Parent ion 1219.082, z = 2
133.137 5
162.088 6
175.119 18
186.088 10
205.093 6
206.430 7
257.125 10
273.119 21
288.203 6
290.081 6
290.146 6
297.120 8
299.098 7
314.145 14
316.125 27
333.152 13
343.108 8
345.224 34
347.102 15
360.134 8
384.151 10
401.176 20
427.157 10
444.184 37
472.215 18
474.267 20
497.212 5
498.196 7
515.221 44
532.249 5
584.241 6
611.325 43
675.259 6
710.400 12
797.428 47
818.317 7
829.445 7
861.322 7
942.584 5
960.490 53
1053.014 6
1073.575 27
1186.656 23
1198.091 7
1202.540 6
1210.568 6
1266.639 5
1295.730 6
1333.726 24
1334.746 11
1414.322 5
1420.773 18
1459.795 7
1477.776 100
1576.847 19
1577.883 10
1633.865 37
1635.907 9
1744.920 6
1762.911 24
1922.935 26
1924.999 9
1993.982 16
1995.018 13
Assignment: [Carbamyl]-SGQQAC[Carbamidomethyl]EGVGSFLLYSVHEGIR
Probability correct: 99%
PTMs: carbamylation on the N-terminus and carbamidomethylation on C6 | Chemical formula: C104H161N31O35S | Share of listed intensity explained: 73% | Organism: Homo sapiens | Order not fixed by the main ion series: S1-Q3, G10-S11
What each peak is: y1 175.12, int. GQ 186.09, int. QQ 257.13, y2 288.20, int. C[Carbamidomethyl]E 290.08, b3-NH3 299.10, int. GQQ 314.15, b3 316.13, y3 345.22, int. C[Carbamidomethyl]EG 347.10, int. QAC[Carbamidomethyl] 360.13, b4-NH3 427.16, b4 444.18, y4 474.27, b5-H2O 497.21, b5-NH3 498.20, b5 515.22, y5 611.33, y6 710.40, y7 797.43, b8 861.32, y8 960.49, y19-NH3++ 1053.01, y9 1073.58, y10 1186.66, prec-NH3++ 1210.57, y11 1333.73, y13 1477.78, y14 1576.85, y15 1633.87, y16 1762.91, y17 1922.94, y18 1993.98

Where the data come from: organism=Homo sapiens. Enzymatic digestion was performed using trypsin. Fragmentation type: HCD.